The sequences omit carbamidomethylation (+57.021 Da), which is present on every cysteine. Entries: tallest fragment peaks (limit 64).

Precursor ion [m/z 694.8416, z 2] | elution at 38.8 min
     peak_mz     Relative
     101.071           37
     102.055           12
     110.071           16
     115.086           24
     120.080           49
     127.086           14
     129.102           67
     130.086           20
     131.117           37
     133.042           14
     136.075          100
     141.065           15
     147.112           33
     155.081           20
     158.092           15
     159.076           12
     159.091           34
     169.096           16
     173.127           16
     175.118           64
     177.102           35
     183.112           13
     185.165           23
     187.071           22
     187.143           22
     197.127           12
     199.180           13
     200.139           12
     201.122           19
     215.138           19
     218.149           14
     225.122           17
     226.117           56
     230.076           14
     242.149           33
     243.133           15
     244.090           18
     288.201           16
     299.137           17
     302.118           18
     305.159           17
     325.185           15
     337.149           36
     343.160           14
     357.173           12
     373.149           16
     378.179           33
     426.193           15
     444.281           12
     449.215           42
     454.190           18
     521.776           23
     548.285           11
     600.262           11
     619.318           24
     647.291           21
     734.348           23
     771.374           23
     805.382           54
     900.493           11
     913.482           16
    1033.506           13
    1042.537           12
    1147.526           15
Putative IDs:
1) LQDNIADAVACAK (prob. 0.99)
Mods: only the fixed ones
Chemical formula: C57H97N17O21S
Calculated mass: 1387.6766 Da
Precursor mass error: -5.7 ppm
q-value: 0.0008
Neutral mass: 1387.669 Da
Order not fixed by the main ion series: L1-Q2, N4-I5
What each peak is: 147.112 y1 | 218.149 y2 | 378.179 y3 | 449.215 y4 | 548.285 y5 | 619.318 y6 | 734.348 y7 | 805.382 y8 | 1147.526 y11 | 242.149 b2 | 357.173 b3 | 129.102 y1-H2O | 130.086 y1-NH3 | 200.139 y2-H2O | 201.122 y2-NH3 | 225.122 b2-NH3 | 454.190 b4-NH3 | 343.160 internal DNI | 101.071 immonium Q | 133.042 immonium C(cam)

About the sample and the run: Species listed for the study: Mycobacterium tuberculosis and Homo sapiens. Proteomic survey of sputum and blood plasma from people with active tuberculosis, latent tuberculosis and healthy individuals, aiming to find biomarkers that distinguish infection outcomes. Proteins were cut into peptides with trypsin. Mass spectrometer Q Exactive, fragmentation HCD.